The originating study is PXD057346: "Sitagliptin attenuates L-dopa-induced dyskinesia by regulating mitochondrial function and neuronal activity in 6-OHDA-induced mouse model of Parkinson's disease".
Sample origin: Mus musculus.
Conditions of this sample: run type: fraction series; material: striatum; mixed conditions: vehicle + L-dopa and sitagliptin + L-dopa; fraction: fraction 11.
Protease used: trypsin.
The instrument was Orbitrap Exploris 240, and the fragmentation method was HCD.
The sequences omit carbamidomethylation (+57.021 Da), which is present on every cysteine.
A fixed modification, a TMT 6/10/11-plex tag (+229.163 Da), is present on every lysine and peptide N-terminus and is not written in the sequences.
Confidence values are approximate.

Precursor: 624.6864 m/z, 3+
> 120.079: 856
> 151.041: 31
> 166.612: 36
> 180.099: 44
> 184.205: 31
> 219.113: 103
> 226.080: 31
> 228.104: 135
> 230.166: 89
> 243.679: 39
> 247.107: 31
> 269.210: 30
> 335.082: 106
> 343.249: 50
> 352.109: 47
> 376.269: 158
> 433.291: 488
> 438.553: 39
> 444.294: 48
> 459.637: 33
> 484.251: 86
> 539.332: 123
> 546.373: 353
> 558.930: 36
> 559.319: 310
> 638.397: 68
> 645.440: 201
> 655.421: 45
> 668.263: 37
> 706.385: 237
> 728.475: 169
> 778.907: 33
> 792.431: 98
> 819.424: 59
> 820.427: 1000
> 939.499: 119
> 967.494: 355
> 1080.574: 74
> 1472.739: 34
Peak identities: y1 +K = 376.27 | y2 +G = 433.29 | y3 +L = 546.37 | y4 +V = 645.44 | b1 +L = 343.25 | b2 +T = 444.29 | b3 +D = 559.32 | b4 +F = 706.39 | b5 +N = 820.43 | b6 +F = 967.49 | b7 +L = 1080.57 | y5-CH4SO = 728.48 | a5 = 792.43 | a6 = 939.50 | internal M[+15.9949]V-CO = 219.11 | internal M[+15.9949]V = 247.11 | F immonium = 120.08 | cleaved tag = 230.17
Matches:
  LTDFNFLM[+15.9949]VLGK: 0.99
Modifications: oxidation on M8
Precursor mass error: -13.8 ppm
Explained intensity: 81%
Backbone bonds with an ion: 11 of 11
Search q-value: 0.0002
Order not shown by the fragments: none